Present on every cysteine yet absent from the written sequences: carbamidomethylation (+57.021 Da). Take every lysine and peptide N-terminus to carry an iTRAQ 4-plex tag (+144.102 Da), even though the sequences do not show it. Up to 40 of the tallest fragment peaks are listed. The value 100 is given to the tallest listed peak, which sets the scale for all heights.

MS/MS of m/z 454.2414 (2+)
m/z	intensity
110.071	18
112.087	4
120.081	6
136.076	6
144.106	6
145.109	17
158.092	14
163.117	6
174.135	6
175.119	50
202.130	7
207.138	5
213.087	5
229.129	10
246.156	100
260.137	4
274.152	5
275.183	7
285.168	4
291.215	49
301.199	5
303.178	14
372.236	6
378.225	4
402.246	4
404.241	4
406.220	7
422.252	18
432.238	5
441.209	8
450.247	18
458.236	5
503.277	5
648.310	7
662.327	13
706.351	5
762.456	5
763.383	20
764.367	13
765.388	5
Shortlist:
1) GTFPDAR - secure, 98%
Modifications: only the fixed ones
Calculated monoisotopic mass: 906.4681 Da
Error: +0.1 ppm
Protein: Non-POU domain-containing octamer-binding protein (Nono, Q99K48)
Protein positions: 374-380
Taxon: Mus musculus
Neutral mass: 906.468 Da
Stretches of unproven order: P4-D5
Assignments: 112.087: imm(R-NH3) | 120.081: imm(F) | 145.109: intact tag | 158.092: y1-NH3 | 174.135: a1 | 175.119: y1 | 202.130: b1 | 213.087: internal PD | 229.129: y2-NH3 | 246.156: y2 | 275.183: a2 | 285.168: b2-H2O | 303.178: b2 | 422.252: a3 | 432.238: b3-H2O | 441.209: y4-NH3 | 450.247: b3 | 458.236: y4 | 662.327: b5 | 706.351: y6

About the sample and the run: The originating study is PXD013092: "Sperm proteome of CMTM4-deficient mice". The sample material stems from Mus musculus. Sample details: material: sperm; itraq mix: Cmtm4 knockout and wild type. Enzyme: trypsin. Spectra were acquired on Q Exactive.